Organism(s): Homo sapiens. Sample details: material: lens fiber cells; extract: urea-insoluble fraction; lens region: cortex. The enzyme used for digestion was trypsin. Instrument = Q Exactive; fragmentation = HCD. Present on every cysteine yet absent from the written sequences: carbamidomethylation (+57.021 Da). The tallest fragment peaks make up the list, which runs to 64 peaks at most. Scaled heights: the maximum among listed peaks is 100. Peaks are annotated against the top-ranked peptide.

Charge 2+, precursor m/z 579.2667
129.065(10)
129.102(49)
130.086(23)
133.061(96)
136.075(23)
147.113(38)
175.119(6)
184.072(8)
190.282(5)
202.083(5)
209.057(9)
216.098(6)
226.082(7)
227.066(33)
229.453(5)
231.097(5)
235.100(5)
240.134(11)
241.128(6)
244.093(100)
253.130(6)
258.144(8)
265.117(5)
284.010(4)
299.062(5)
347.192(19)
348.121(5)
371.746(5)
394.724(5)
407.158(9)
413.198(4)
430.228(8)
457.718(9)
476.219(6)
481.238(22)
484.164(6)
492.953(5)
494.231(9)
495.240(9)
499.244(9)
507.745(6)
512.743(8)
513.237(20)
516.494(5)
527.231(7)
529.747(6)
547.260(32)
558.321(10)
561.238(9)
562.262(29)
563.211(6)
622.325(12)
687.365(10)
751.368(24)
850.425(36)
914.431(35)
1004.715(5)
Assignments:
m/z 129.102: y1-H2O
m/z 130.086: y1-NH3
m/z 136.075: Imm-Y
m/z 147.113: y1
m/z 216.098: a2
m/z 226.082: b2-H2O
m/z 227.066: b2-NH3
m/z 244.093: b2
m/z 258.144: y2-H2O
m/z 347.192: y3
m/z 348.121: M[Oxidation]AE internal
m/z 407.158: b3
m/z 430.228: y4-CH4SO
m/z 457.718: y7++
m/z 476.219: y4-H2O
m/z 494.231: y4
m/z 512.743: y8-H2O++
m/z 513.237: y8-NH3++
m/z 547.260: p-CH4SO++
m/z 622.325: y5
m/z 687.365: y6-CH4SO
m/z 751.368: y6
m/z 914.431: y7
ID: DQYEKM[Oxidation]AEK
Estimated confidence: 0.99
PTMs: oxidation on M6; Elemental formula: C48H76N12O19S; Calculated mass: 1156.5070 Da; Mass error: +10.2 ppm; Matched intensity: 57%; Measured neutral mass: 1156.519 Da